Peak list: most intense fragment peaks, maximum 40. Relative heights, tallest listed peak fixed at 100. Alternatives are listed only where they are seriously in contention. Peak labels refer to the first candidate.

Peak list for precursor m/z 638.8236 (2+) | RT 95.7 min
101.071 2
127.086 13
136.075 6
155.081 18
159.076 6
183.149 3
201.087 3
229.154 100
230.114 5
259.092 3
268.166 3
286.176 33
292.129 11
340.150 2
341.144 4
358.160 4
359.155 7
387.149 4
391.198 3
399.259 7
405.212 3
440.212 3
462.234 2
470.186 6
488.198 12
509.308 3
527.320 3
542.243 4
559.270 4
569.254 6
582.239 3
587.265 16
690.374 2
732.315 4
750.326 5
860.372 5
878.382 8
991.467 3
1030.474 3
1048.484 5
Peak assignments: 229.154 y2 +PL, 286.176 y3 +G, 399.259 y4 +L, 527.320 y5 +Q, 690.374 y6 +Y, 159.076 b2 +TG, 230.114 b3 +A, 359.155 b4 +E, 488.198 b5 +E, 587.265 b6 +V, 750.326 b7 +Y, 878.382 b8 +Q, 991.467 b9 +L, 1048.484 b10 +G, 268.166 y3-H2O, 341.144 b4-H2O, 470.186 b5-H2O, 569.254 b6-H2O, 732.315 b7-H2O, 860.372 b8-H2O, 1030.474 b10-H2O, 559.270 a6, 127.086 int. GP-CO, 155.081 int. GP, 201.087 int. AE, 259.092 int. EE, 292.129 int. YQ, 340.150 int. EEV-H2O, 358.160 int. EEV, 387.149 int. GAEE, 391.198 int. VYQ, 405.212 int. YQL, 462.234 int. YQLG, 101.071 Q immonium, 136.075 Y immonium
What it could be:
- TGAEEVYQLGPL | 0.99
PTMs: none
Chemical formula: C57H89N13O20
Calculated monoisotopic mass: 1275.6347 Da
Precursor mass error: -1.6 ppm
Matched intensity: 95%
Backbone bonds with an ion: 9 of 11
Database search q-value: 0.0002
Precursor neutral mass: 1275.633 Da

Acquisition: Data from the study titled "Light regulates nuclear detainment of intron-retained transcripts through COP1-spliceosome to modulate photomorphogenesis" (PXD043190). The sample was prepared from Arabidopsis thaliana. The sample: genotype: DCS2 overexpression (YFP tag); treatment: immunoprecipitation bait DCS2 (YFP tag). The digesting enzyme was trypsin. Mass spectrometer: Orbitrap Fusion. Fragmentation method: HCD.